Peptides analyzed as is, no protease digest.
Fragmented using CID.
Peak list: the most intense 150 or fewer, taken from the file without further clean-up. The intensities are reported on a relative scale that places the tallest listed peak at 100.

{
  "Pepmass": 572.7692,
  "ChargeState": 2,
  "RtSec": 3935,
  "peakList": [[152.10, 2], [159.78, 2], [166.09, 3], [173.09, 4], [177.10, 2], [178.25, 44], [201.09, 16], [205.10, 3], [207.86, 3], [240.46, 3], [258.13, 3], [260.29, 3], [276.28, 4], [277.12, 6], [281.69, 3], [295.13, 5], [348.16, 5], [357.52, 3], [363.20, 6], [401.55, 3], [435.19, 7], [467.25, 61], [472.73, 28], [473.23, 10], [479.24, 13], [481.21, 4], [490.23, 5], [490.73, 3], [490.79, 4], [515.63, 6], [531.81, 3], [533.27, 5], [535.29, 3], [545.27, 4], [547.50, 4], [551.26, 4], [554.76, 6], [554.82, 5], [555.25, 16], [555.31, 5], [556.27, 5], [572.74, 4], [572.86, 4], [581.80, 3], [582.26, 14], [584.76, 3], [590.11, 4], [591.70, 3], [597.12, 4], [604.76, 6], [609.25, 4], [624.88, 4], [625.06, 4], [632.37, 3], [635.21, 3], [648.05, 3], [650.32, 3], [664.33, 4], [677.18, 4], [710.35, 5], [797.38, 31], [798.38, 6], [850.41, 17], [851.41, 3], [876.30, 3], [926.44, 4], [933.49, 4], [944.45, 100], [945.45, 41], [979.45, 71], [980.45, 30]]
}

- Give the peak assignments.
  y1 at 166.09 | a2 at 173.09 | b2 at 201.09 | y2-H2O at 277.12 | y2 at 295.13 | b3 at 348.16 | internal-FSK at 363.20 | b4 at 435.19 | y7 2+ at 472.73 | y7 2+ 13C at 473.23 | y3 at 481.21 | b8 2+ at 490.23 | b8 2+ 13C at 490.73 | b5-H2O at 545.27 | y4 at 582.26 | b6 at 664.33 | y5 at 710.35 | y6 at 797.38 | y6 13C at 798.38 | b7 at 850.41 | b7 13C at 851.41 | y7-H2O at 926.44 | y7 at 944.45 | y7 13C at 945.45 | b8 at 979.45 | b8 13C at 980.45

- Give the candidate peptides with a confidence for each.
  AEFSKTWEF
How sure: 0.99

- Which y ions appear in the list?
  y1, y2, y3, y4, y5, y6 and y7.

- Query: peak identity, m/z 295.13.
  The identity of the m/z 295.13 peak is y2: the last 2 residues (EF), charge 1+.

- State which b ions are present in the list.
  b2, b3, b4, b6, b7 and b8.

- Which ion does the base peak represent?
  m/z 944.45 is y7: the last 7 residues (FSKTWEF), charge 1+.